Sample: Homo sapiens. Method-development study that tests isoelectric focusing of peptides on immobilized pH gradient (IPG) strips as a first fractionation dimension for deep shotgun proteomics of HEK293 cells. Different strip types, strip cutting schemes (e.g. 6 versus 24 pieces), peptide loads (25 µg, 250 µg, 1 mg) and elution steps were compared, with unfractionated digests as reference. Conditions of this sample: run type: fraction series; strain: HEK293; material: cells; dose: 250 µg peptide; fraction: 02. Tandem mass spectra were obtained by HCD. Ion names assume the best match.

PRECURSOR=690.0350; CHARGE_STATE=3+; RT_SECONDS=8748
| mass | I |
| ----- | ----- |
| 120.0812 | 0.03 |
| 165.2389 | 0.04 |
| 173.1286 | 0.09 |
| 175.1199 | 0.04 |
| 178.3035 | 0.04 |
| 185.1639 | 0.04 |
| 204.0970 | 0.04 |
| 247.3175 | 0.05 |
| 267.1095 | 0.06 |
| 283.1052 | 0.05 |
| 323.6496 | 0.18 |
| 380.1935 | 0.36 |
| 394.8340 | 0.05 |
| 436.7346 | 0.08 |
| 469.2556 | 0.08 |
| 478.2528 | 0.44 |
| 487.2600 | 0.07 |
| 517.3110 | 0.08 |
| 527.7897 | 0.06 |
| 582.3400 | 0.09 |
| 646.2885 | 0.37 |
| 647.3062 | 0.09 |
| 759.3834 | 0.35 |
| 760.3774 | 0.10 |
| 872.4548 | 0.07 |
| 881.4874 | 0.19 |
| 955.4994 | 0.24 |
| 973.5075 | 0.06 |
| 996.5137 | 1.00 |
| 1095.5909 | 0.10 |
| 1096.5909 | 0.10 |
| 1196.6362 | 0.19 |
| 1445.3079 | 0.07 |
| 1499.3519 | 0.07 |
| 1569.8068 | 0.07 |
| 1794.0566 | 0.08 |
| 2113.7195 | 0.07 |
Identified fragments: 996.5137 -> y(8); 478.2528 -> b(8)-H2O 2+; 646.2885 -> b(5); 380.1935 -> b(6) 2+; 759.3834 -> b(6); 955.4994 -> b(8)-H2O; 881.4874 -> y(7); 1196.6362 -> y(10); 323.6496 -> b(5) 2+; 1096.5909 -> y(9) iso1; 1095.5909 -> y(9); 582.3400 -> y(4); 469.2556 -> y(3); 436.7346 -> b(7) 2+; 487.2600 -> b(8) 2+; 872.4548 -> b(7); 973.5075 -> b(8); 527.7897 -> b(9)-H2O 2+; 267.1095 -> b(2); 175.1199 -> y(1); 120.0812 -> imm(F)
First choice: HEHIEILTVN[Deamidated]GELLFFR
Probability: 0.99
Modifications: deamidation on N10 | Elemental formula: C96H146N24O27 | Precursor error: +2.1 ppm | Matched intensity: 80% | From protein: Malignant T-cell-amplified sequence 1 (MCTS1, Q9ULC4) | Residues: 56-72 | Species: Homo sapiens | Measured neutral mass: 2067.083 Da